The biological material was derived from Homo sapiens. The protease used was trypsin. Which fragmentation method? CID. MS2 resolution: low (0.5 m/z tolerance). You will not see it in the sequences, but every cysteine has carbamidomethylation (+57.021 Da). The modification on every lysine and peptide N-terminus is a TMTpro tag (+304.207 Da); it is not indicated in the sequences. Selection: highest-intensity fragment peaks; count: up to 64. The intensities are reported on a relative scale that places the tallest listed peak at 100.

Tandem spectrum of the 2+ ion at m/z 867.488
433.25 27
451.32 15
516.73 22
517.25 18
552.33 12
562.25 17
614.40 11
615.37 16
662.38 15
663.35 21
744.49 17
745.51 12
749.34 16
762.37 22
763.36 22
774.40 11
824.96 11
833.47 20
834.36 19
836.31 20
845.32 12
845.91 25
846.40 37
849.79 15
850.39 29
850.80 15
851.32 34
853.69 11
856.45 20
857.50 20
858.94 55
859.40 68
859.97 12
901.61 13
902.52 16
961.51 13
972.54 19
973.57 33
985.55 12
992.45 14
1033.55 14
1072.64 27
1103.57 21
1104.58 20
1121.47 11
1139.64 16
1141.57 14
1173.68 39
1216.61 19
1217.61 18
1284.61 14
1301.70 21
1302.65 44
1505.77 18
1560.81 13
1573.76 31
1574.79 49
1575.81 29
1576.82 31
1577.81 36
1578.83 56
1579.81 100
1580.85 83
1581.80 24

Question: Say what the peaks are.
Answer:
ion	m/z
b1	433.25
y8++	451.32
b2	562.25
y5-NH3	614.40
b3	663.35
b4-H2O	744.49
b4	762.37
b5	833.47
prec-H2O++	858.94
prec-NH3++	859.40
y8	901.61
b6	961.51
y9	972.54
b8	1103.57
b9	1216.61
y12-NH3	1284.61
y12	1301.70

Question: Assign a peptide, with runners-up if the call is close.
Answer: QETVAQAALLTER, probability 99%

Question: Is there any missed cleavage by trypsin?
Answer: There are none.